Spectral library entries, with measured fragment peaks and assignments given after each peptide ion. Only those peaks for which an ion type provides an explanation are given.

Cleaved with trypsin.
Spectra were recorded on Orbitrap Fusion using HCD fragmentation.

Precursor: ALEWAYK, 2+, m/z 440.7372
129.1033 : 379 = y1-H2O, 130.0874 : 163 = y1-NH3, 136.0768 : 80 = imm Y, 147.1142 : 361 = y1
157.1350 : 999 = a2, 159.0930 : 67 = imm W, 185.1305 : 239 = b2, 310.1796 : 343 = y2
369.1608 : 101 = EWA-H2O internal, 381.2184 : 382 = y3, 387.1703 : 188 = EWA internal, 567.3013 : 230 = y4
678.3339 : 140 = y5-H2O, 696.3448 : 481 = y5
P(correct): 99%

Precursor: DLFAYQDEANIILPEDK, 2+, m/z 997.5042
120.0818 : 190 = imm F, 129.1037 : 42 = y1-H2O, 136.0769 : 65 = imm Y, 201.1252 : 181 = a2
229.1210 : 245 = b2, 262.1427 : 155 = y2, 376.1908 : 321 = b3, 447.2277 : 197 = b4
488.2408 : 999 = y4, 601.3248 : 319 = y5, 714.4111 : 144 = y6, 988.9872 : 62 = parent-NH3^2
1256.6478 : 116 = y11
P(correct): 99%

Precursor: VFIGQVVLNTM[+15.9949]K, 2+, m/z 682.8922
120.0815 : 380 = imm F, 147.1151 : 85 = y1, 186.0884 : 136 = GQ internal, 216.0980 : 107 = NT internal
219.1518 : 678 = a2, 247.1467 : 999 = b2, 285.1599 : 173 = GQV internal, 294.1511 : 109 = y2
299.1737 : 202 = IGQ internal, 509.2455 : 248 = y4, 622.3313 : 220 = y5, 721.3991 : 345 = y6
820.4673 : 216 = y7, 941.5517 : 270 = y9-CH4SO, 1005.5490 : 602 = y9
P(correct): 99%

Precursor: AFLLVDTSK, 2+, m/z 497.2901
120.0821 : 654 = imm F, 129.1038 : 109 = y1-H2O, 147.1145 : 94 = y1, 191.1204 : 999 = a2
219.1158 : 631 = b2, 234.1478 : 118 = y2, 332.2010 : 183 = b3, 335.1970 : 265 = y3
450.2255 : 289 = y4, 453.2600 : 469 = y8-NH3^2, 549.2962 : 525 = y5, 662.3812 : 705 = y6
775.4662 : 657 = y7
P(correct): 99%